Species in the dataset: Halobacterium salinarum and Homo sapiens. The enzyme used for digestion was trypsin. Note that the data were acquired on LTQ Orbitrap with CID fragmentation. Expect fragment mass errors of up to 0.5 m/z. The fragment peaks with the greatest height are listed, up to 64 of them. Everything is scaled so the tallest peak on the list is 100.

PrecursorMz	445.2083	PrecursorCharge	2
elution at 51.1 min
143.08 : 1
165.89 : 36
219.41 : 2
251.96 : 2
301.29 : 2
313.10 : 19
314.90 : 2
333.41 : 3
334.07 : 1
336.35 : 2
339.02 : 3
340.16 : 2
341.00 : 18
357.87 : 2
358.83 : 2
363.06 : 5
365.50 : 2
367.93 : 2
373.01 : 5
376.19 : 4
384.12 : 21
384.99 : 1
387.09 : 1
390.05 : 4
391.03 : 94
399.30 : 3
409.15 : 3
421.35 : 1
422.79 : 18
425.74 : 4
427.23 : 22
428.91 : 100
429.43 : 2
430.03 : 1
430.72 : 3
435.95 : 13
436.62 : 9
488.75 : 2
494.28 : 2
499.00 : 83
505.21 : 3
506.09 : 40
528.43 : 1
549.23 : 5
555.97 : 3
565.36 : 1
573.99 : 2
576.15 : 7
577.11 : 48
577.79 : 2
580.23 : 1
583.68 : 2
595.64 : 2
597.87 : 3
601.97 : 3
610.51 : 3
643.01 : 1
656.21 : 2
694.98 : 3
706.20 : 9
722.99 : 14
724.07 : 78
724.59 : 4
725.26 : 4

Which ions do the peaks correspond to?
b4 391.03; y4 499.00; b7 724.07; b6 577.11; b5 506.09; y1 165.89; y3 384.12; y2 313.10; parent-18(2+) 435.95; b7-18 706.20; b4-18 373.01; a4 363.06; y3 iso1 384.99

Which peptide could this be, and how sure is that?
GSFVDAFF, probability 98%

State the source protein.
Superoxide dismutase [Mn] 1 (sod1, P09737, Halobacterium salinarum), residues 173 to 180 (not unique: other genes encoding it, 1).

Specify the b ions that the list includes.
b4, b5, b6 and b7.

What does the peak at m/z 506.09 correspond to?
The ion b5 accounts for m/z 506.09: the first 5 residues (GSFVD), charge 1+.

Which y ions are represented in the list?
y1, y2, y3 and y4.